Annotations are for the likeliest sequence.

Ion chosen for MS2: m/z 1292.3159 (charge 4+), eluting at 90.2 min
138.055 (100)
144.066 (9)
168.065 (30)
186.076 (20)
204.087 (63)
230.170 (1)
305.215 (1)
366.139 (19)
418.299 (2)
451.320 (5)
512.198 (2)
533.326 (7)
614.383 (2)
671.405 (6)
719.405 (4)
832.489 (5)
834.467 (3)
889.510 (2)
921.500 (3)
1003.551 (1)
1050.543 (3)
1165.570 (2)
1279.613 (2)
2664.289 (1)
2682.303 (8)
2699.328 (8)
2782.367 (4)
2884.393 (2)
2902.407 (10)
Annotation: 451.320 y1+ | 614.383 y2+ | 671.405 y3+ | 834.467 y4+ | 921.500 y5+ | 1050.543 y6+ | 1165.570 y7+ | 1279.613 y8+ | 418.299 b1+ | 533.326 b2+ | 719.405 b3+ | 832.489 b4+ | 889.510 b5+ | 1003.551 b6+ | 138.055 HexNAc fragment oxonium | 144.066 HexNAc fragment oxonium | 168.065 HexNAc-2H2O oxonium | 186.076 HexNAc-H2O oxonium | 204.087 HexNAc oxonium | 366.139 HexHexNAc oxonium | 512.198 HexHexNAcFuc oxonium | 2699.328 Y0+ | 2902.407 Y1+ | 305.215 intact tag
Interpretation: [TMTpro]-LDWLGNC[Carbamidomethyl]SGLNDESYGYK[TMTpro] with an N-glycan of about 2467 Da, composition not settled [probable]
Precursor neutral mass: 5165.234 Da

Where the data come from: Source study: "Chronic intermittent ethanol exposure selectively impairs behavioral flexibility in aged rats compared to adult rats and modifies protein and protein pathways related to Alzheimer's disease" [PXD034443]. Source organism: Rattus norvegicus. Experimental condition: material: hippocampus; time: young adult (8 weeks old at start); tmt mix: ethanol gavage and water gavage rats; fraction: 3. Digestion protease: trypsin. Spectra were acquired on Q Exactive HF.